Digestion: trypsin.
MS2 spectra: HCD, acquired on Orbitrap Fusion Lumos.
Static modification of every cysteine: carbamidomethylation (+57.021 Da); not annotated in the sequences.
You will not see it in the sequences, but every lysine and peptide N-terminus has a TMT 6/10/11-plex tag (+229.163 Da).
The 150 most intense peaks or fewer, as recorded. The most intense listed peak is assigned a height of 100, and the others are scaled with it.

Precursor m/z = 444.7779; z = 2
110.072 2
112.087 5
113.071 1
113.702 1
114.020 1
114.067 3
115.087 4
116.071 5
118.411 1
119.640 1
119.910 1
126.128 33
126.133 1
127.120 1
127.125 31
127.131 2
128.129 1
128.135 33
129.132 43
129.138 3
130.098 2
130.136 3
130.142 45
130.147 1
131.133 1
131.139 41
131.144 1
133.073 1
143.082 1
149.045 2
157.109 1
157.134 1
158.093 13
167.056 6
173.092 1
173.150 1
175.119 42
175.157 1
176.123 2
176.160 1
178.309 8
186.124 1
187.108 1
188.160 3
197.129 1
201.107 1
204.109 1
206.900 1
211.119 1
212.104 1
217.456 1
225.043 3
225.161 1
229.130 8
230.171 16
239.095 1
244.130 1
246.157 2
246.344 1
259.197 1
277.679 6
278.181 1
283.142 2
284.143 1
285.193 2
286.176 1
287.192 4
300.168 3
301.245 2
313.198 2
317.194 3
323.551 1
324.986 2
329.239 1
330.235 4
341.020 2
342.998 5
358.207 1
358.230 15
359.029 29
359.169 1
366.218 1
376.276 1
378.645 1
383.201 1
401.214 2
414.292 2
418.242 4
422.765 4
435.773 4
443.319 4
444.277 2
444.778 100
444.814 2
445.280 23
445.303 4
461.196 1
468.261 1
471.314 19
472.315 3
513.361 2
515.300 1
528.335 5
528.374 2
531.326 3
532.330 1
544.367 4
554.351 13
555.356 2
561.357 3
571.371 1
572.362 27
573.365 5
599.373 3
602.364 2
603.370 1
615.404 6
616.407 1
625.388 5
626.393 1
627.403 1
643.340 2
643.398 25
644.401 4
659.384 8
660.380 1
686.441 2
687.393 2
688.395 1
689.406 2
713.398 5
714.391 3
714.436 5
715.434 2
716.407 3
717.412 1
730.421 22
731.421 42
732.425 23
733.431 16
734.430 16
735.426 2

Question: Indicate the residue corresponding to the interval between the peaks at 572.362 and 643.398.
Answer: The residue mass of alanine (A) is 71.037, which matches the gap of 71.036.

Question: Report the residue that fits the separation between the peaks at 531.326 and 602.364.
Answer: The separation is 71.038, consistent with alanine (A) at residue mass 71.037.

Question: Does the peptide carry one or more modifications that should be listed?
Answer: No, there is none to report.

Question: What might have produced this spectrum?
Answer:
1. GALTAAR, probability 99%

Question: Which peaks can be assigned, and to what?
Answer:
175.119 → y1
246.157 → y2
317.194 → y3
418.242 → y4
531.326 → y5
602.364 → y6
287.192 → b1
358.230 → b2
471.314 → b3
572.362 → b4
643.398 → b5
714.436 → b6
157.109 → y1-18
158.093 → y1-17
229.130 → y2-17
300.168 → y3-17
401.214 → y4-17
554.351 → b4-18
625.388 → b5-18
259.197 → a1
330.235 → a2
544.367 → a4
615.404 → a5
686.441 → a6
435.773 → prec-18^2
444.778 → prec^2
115.087 → internal AA-28
143.082 → internal AA
173.092 → internal TA
244.130 → internal TAA
286.176 → internal ALT
112.087 → imm R-17
230.171 → whole tag
126.128 → reporter ion
126.133 → reporter ion
127.120 → reporter ion
127.125 → reporter ion
127.131 → reporter ion
128.129 → reporter ion
128.135 → reporter ion
129.132 → reporter ion
129.138 → reporter ion
130.136 → reporter ion
130.142 → reporter ion
130.147 → reporter ion
131.133 → reporter ion
131.139 → reporter ion
131.144 → reporter ion
176.123 → y1 iso1
445.280 → prec^2 iso1
472.315 → b3 iso1
532.330 → y5 iso1
555.356 → b4-18 iso1
573.365 → b4 iso1
603.370 → y6 iso1
616.407 → a5 iso1
626.393 → b5-18 iso1
644.401 → b5 iso1
715.434 → b6 iso1

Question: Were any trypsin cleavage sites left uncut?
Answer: Count: 0.